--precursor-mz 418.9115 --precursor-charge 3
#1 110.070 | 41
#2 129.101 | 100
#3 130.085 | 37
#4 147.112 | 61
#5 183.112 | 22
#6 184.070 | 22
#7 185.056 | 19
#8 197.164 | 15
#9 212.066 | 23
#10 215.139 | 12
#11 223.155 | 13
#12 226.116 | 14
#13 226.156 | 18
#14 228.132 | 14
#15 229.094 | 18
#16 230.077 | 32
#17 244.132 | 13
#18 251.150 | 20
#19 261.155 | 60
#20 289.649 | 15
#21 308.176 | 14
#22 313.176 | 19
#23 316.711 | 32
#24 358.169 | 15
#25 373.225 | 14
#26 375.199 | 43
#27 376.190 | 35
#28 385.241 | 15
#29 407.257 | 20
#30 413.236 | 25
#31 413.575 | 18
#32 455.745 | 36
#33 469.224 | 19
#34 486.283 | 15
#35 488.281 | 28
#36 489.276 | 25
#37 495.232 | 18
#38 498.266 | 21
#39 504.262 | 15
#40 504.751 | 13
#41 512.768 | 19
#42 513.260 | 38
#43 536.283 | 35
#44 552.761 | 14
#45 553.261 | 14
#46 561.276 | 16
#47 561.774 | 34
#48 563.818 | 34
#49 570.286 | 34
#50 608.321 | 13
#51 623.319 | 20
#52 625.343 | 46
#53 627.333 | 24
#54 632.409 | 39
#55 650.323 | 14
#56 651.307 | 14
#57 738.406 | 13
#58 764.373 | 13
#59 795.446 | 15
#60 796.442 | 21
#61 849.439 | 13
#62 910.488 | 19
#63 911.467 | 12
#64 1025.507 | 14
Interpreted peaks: 110.070 immonium H | 129.101 y1-H2O+ | 130.085 y1-NH3+ | 147.112 y1+ | 316.711 y5++ | 373.225 int. PKF | 385.241 y6++ | 407.257 y3+ | 413.236 prec-NH3+++ | 469.224 b4-NH3+ | 498.266 b8++ | 563.818 y9++ | 623.319 b5+ | 632.409 y5+
Assignment: KLEDHPKFLK
Probability: 99%
Precursor mass error: -0.4 ppm
Intensity explained: 31%
Residues the ladder does not order: L2-D4, P6-K7

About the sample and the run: Recorded for this sample: organism: Saccharomyces cerevisiae. Peptides were produced with trypsin as the protease. The fragments were produced by HCD.